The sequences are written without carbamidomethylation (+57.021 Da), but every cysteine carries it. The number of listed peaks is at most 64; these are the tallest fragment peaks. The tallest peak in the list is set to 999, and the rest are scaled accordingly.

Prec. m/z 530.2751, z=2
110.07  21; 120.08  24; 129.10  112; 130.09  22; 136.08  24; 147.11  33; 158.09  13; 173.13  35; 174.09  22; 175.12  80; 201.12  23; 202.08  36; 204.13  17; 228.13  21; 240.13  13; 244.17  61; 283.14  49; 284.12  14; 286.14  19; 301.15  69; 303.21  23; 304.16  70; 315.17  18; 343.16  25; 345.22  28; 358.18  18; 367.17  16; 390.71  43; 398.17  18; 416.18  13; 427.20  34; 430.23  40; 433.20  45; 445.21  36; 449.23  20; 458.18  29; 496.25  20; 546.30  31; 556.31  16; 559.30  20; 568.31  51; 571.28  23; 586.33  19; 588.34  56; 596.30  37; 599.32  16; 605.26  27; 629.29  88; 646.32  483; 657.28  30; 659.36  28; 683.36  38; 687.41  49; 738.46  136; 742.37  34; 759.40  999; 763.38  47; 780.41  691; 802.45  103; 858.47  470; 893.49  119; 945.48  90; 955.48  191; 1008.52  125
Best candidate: NSVINVEER
Chance of being right: 99%
Chemical formula: C43H74N14O17; Theoretical neutral mass: 1058.5356 Da; Mass error: +0.0 ppm; Matched intensity: 48%; Backbone bonds with an ion: 6 of 8; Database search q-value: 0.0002; Protein match: Peptidase M41 domain-containing protein (PPAR00522_LOCUS12544, A0A7S0V718); Measured neutral mass: 1058.536 Da
Explained peaks: 158.09 -> y1-NH3, 174.09 -> a2, 175.12 -> y1, 202.08 -> b2, 228.13 -> internal-IN, 283.14 -> b3-H2O, 284.12 -> b3-NH3, 301.15 -> b3, 304.16 -> y2, 343.16 -> internal-NVE, 416.18 -> y3-NH3, 433.20 -> y3, 629.29 -> y5-NH3, 646.32 -> y5, 742.37 -> y6-NH3, 759.40 -> y6, 858.47 -> y7

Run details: The specimen is from Polytomella sp. SAG 198.80. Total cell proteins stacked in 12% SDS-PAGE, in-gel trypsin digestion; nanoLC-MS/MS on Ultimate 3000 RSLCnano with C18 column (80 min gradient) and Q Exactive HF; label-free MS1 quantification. Conditions of this sample: strain: SAG 198.80; material: cells; medium: HBP medium with butyrate (1 gC/L); time: exponential growth phase. The peptides come from proteins digested with trypsin. Recorded on Q Exactive HF.